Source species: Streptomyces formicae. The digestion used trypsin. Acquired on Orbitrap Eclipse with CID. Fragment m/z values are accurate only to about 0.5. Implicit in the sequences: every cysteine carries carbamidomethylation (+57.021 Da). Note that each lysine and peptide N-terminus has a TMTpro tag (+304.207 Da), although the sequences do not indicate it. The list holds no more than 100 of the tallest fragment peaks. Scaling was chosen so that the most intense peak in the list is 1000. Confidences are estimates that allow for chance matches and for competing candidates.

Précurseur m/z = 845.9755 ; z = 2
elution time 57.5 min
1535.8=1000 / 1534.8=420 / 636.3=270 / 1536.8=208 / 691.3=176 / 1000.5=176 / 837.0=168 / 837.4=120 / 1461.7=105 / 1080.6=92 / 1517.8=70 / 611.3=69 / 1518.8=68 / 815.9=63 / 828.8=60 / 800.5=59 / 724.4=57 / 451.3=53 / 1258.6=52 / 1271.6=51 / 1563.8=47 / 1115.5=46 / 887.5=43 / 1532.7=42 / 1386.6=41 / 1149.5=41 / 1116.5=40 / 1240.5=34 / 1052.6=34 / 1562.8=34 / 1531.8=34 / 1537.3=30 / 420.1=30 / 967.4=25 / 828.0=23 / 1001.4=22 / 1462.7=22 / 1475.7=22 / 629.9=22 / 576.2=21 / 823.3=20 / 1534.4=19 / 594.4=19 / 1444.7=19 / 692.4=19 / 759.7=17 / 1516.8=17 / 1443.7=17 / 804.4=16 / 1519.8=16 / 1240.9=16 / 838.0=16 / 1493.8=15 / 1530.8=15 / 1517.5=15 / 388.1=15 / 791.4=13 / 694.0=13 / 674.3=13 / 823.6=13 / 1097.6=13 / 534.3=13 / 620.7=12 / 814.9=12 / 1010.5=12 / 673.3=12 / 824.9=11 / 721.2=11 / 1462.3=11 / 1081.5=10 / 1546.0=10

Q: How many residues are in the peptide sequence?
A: A total of 8 residues.

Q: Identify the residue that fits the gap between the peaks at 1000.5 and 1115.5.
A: It works out to 115.0, which fits aspartate (D) (residue mass 115.0).

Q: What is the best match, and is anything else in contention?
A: DRDLYLCK
ID confidence: 99%
Alternatives: n/a

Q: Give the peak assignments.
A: 636.3 is y7++ | 691.3 is b3+ | 1000.5 is y5+ | 837.0 is precursor-H2O++ | 1080.6 is b6+ | 611.3 is y2+ | 724.4 is y3+ | 451.3 is y1+ | 1271.6 is y7+ | 1115.5 is y6+ | 887.5 is y4+ | 1116.5 is y6+ isotope | 1240.5 is b7+ | 1052.6 is a6+ | 420.1 is b1+ | 967.4 is b5+ | 1001.4 is y5+ isotope | 576.2 is b2+ | 692.4 is b3+ isotope | 804.4 is b4+ | 1081.5 is b6+ isotope

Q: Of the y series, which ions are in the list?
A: y1, y2, y3, y4, y5, y6 and y7.

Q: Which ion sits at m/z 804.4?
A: The annotation at m/z 804.4 is b4+, which stands for the first 4 residues (DRDL), charge 1+.

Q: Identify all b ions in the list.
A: b1, b2, b3, b4, b5, b6 and b7.